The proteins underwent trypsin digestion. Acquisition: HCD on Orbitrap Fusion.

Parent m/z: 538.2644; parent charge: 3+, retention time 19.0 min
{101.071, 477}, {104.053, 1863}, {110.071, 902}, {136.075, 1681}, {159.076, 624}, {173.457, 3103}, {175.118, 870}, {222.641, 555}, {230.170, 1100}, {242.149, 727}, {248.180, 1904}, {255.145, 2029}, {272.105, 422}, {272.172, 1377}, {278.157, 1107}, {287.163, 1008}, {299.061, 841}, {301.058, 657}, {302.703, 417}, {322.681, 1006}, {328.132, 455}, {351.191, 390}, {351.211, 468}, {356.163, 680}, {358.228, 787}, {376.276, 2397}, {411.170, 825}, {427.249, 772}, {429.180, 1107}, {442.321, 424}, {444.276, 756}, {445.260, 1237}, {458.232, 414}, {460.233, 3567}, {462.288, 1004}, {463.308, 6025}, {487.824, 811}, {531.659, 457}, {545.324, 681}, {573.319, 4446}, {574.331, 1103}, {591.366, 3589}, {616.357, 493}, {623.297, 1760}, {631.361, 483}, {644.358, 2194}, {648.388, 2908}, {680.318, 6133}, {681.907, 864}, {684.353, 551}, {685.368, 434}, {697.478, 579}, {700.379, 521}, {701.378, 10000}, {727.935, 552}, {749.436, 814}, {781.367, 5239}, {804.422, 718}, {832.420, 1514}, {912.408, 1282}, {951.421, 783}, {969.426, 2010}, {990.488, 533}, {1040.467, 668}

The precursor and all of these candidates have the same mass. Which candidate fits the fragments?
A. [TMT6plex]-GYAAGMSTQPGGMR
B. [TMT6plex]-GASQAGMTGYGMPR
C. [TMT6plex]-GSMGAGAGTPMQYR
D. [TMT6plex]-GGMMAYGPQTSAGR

(B)
Match counts for b and y ions: 1 for A, 16 for B, 1 for C and 1 for D.

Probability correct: 0.99
Assignments: 101.071 is imm Q; 104.053 is imm M; 136.075 is imm Y; 159.076 is internal AS; 175.118 is y1+; 230.170 is whole tag; 255.145 is y2-NH3+; 272.172 is y2+; 358.228 is b2+; 427.249 is b3-H2O+; 445.260 is b3+; 460.233 is y4+; 545.324 is a4+; 573.319 is b4+; 616.357 is a5+; 623.297 is y5+; 644.358 is b5+; 680.318 is y6+; 684.353 is b6-NH3+; 701.378 is b6+; 781.367 is y7+; 804.422 is a7+; 832.420 is b7+; 912.408 is y8+; 951.421 is y9-H2O+; 969.426 is y9+; 990.488 is b9+; 1040.467 is y10+